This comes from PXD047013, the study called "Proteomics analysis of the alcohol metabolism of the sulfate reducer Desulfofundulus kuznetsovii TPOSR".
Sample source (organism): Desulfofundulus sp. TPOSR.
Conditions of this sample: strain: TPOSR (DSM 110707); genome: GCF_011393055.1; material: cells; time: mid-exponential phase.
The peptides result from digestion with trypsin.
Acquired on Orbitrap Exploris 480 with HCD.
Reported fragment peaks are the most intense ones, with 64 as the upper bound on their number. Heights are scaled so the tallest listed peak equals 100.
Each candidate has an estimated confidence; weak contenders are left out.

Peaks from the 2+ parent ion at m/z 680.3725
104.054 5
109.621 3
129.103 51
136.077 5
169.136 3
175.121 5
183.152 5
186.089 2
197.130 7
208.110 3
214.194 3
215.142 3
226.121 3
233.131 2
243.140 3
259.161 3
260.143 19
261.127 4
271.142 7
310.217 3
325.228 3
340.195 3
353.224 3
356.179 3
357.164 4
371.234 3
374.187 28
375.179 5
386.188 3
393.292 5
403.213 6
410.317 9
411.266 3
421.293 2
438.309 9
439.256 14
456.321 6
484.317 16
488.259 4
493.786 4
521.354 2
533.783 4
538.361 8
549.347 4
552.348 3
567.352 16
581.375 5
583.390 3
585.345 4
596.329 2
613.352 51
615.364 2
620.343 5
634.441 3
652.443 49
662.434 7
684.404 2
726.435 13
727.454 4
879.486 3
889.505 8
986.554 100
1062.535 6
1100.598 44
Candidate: MKNPYLPLPMR (99%)
Modified residues: none; Monoisotopic mass: 1358.7203 Da; Error: +7.5 ppm; Matched intensity: 49%; Backbone bonds with an ion: 7 of 10; From protein: NAD(P)H-flavin reductase (SAMN02745219_00969, A0A1M6DM10); Position in protein: 1-11; Order not fixed by the main ion series: M1-K2, P7-L8, P9-M10
Peak assignments: imm M = 104.054 | imm Y = 136.077 | y1 = 175.121 | internal-PY-CO = 233.131 | b2 = 260.143 | internal-PY = 261.127 | b3-H2O = 356.179 | b3-NH3 = 357.164 | b3 = 374.187 | y3-NH3 = 386.188 | y3 = 403.213 | y8^2 = 493.786 | y5-NH3 = 596.329 | y5 = 613.352 | y6 = 726.435 | y7 = 889.505 | y8 = 986.554 | y9 = 1100.598